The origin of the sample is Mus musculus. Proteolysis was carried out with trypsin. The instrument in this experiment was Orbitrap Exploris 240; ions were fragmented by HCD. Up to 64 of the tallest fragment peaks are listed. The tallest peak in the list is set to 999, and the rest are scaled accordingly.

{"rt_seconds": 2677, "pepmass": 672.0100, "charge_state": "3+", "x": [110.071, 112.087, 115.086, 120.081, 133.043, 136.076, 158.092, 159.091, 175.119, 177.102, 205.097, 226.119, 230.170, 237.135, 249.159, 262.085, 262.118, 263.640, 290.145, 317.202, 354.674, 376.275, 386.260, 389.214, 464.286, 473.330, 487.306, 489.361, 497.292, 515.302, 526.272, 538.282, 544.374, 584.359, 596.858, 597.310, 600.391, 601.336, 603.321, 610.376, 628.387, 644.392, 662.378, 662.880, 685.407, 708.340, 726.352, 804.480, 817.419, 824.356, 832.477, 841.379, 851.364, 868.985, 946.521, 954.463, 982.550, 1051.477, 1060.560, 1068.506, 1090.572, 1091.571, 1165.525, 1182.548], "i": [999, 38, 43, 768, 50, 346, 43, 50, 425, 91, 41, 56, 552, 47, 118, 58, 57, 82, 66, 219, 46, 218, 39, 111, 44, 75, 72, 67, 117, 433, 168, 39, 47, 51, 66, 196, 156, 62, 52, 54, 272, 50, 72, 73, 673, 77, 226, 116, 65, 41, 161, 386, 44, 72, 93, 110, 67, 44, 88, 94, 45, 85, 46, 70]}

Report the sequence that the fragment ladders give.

Converting the precursor at m/z 672.0100 (3+) to neutral mass gives 2013.008 Da.

y series, read from the C-terminus, beginning at water plus a proton (19.018):
y1 175.119: +156.101 = R
y2 290.145: +115.026 = D
y3 389.214: +99.069 = V
y4 526.272: +137.058 = H
y5 597.310: +71.038 = A
y6 726.352: +129.042 = E
y7 841.379: +115.027 = D
y8 954.463: +113.084 = L/I
y9 1068.506: +114.043 = N
y10 1182.548: +114.042 = N
MH+ exceeds the last y ion by 831.47, corresponding to residues not identified by this step

b series from the N-terminal end, starting value H+ (1.007):
b1 317.202: +316.195 = S with the terminal +229.16
b3 515.302: +198.100 = possibly P + T (order not shown)
b4 628.387: +113.085 = L/I
b5 685.407: +57.020 = G
b6 832.477: +147.070 = F
b7 946.521: +114.044 = N
b8 1060.560: +114.039 = N

The steps fix [TMT6plex]-S<198.100>LGFNNLDEAHVDR, where a mass stands for residues that they leave open. Each L may be isoleucine.

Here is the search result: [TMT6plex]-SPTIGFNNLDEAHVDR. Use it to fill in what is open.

- PT: calculated 198.100, observed 198.100
Its calculated mass is 2013.012 Da, and the precursor gives 2013.008.

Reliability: confident
Peak assignments:
  175.119 y1
  290.145 y2
  389.214 y3
  526.272 y4
  263.640 y4++
  597.310 y5
  726.352 y6
  841.379 y7
  954.463 y8
  1068.506 y9
  1182.548 y10
  317.202 b1
  515.302 b3
  628.387 b4
  685.407 b5
  832.477 b6
  946.521 b7
  1060.560 b8
  158.092 y1-NH3
  708.340 y6-H2O
  354.674 y6-H2O++
  824.356 y7-NH3
  1051.477 y9-NH3
  1165.525 y10-NH3
  497.292 b3-H2O
  610.376 b4-H2O
  386.260 a2
  487.306 a3
  600.391 a4
  804.480 a6
  177.102 int. GF-CO
  205.097 int. GF
  237.135 int. HV
  262.118 int. FN
  110.071 Imm-H
  112.087 Imm-R-NH3
  120.081 Imm-F
  230.170 whole tag